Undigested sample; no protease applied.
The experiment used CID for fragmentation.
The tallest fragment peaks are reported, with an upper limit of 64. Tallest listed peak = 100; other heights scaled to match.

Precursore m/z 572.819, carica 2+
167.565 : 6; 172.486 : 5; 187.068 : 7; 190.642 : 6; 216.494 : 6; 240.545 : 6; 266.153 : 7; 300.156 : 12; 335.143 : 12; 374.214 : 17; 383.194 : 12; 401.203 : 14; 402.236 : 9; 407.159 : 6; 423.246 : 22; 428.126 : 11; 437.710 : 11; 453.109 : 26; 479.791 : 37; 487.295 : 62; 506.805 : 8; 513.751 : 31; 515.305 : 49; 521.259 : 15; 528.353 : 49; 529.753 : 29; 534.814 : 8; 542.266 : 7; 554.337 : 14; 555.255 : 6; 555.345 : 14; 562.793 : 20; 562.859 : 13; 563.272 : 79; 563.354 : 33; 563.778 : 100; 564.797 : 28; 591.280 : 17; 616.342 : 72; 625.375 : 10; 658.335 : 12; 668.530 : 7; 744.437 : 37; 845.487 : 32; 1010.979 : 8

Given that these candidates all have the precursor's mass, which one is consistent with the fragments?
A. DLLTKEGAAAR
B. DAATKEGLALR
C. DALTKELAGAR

Answer: C (DALTKELAGAR).

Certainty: 0.99
Peak annotations: b2 at 187.068, b3 at 300.156, y4 at 374.214, b4-H2O at 383.194, b4 at 401.203, y8(2+) at 423.246, y9(2+) at 479.791, y5 at 487.295, y10(2+) at 515.305, y6 at 616.342, b6 at 658.335, y7 at 744.437, y8 at 845.487